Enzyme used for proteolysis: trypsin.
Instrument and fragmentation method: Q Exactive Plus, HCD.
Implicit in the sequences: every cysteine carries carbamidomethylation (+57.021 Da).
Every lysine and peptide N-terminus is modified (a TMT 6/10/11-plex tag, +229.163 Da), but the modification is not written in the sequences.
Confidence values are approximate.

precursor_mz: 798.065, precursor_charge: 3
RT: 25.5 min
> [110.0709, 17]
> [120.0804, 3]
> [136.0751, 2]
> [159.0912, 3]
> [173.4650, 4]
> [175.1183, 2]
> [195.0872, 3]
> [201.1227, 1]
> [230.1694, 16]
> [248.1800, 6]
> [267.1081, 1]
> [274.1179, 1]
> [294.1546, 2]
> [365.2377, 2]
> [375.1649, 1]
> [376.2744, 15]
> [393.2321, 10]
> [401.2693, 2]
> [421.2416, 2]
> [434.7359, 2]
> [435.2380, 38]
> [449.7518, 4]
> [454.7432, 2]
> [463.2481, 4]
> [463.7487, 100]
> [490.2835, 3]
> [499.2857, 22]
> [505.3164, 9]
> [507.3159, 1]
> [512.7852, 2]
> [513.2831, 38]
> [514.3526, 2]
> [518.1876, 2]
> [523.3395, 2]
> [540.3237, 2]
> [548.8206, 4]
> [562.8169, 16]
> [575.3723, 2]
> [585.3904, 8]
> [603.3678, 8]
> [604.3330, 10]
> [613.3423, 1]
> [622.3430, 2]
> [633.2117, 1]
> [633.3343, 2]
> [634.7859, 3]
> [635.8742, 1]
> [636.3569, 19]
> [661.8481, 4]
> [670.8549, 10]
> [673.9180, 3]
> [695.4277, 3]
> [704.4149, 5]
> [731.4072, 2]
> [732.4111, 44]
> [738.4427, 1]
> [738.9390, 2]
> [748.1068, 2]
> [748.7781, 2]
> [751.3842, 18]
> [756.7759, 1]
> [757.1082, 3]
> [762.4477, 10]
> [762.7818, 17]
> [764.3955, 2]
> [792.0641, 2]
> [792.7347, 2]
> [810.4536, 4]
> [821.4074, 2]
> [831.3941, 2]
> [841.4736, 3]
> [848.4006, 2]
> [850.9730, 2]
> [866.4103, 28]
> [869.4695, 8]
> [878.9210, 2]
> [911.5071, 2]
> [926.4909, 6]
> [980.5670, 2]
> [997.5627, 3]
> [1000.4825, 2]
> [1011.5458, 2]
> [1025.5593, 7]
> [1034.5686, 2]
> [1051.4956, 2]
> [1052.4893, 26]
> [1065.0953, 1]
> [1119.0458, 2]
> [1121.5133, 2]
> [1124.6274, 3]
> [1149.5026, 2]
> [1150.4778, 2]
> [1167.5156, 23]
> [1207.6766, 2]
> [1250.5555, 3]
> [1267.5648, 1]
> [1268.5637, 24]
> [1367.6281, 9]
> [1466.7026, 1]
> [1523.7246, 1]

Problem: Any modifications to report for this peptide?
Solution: Yes; deamidation on N10.

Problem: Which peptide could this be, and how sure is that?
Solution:
* YPIEHGVVTN(deam)WDDMEK (99%)

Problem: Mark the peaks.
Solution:
  110.0709 H immonium
  136.0751 Y immonium
  159.0912 W immonium
  195.0872 int HG
  201.1227 int VT
  230.1694 cleaved tag
  267.1081 int EH
  294.1546 int HGV
  365.2377 a1
  376.2744 y1
  393.2321 b1
  435.2380 b5++
  454.7432 b6-H2O++
  463.7487 b6++
  490.2835 b2
  505.3164 y2
  513.2831 b7++
  518.1876 int TN(deam)WD
  562.8169 b8++
  575.3723 a3
  603.3678 b3
  604.3330 b9-H2O++
  613.3423 b9++
  633.3343 int PIEHGV
  634.7859 y8++
  636.3569 y3
  661.8481 b10-H2O++
  670.8549 b10++
  704.4149 a4
  732.4111 b4
  751.3842 y4
  792.0641 parent-H2O+++
  821.4074 b12++
  841.4736 a5
  848.4006 y5-H2O
  866.4103 y5
  869.4695 b5
  878.9210 b13++
  926.4909 b6
  997.5627 a7
  1000.4825 y15++
  1025.5593 b7
  1052.4893 y6
  1124.6274 b8
  1149.5026 y7-H2O
  1167.5156 y7
  1250.5555 y8-H2O
  1268.5637 y8
  1367.6281 y9
  1466.7026 y10
  1523.7246 y11

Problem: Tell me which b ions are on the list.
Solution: b1, b2, b3, b4, b5, b6, b7, b8, b9, b10, b12 and b13.